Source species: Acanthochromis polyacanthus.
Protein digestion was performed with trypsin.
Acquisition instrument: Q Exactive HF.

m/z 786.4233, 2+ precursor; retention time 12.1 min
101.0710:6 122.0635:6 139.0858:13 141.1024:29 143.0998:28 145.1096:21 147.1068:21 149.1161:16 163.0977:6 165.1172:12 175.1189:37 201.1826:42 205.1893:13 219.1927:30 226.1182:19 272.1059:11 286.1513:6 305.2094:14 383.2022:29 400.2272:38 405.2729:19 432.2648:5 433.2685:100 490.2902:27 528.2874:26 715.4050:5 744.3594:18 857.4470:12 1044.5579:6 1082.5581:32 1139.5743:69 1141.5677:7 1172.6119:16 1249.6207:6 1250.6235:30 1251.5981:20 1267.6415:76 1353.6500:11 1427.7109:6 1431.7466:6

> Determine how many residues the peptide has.
The peptide is 11 residues long.

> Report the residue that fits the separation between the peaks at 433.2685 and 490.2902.
They sit 57.0217 apart, and that matches glycine (G) (residue mass 57.0215).

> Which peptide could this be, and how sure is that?
(itraq8)-QGPQLSEQPQR - 99%

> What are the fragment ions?
Imm-Q (101.07); y1 (175.12); int PQ (226.12); y2-NH3 (286.15); tag ion (305.21); y3-NH3 (383.20); y3 (400.23); a1 (405.27); b1 (433.27); b2 (490.29); y4 (528.29); b4 (715.41); y6 (744.36); y7 (857.45); b7 (1044.56); y9 (1082.56); y10 (1139.57); b8 (1172.61)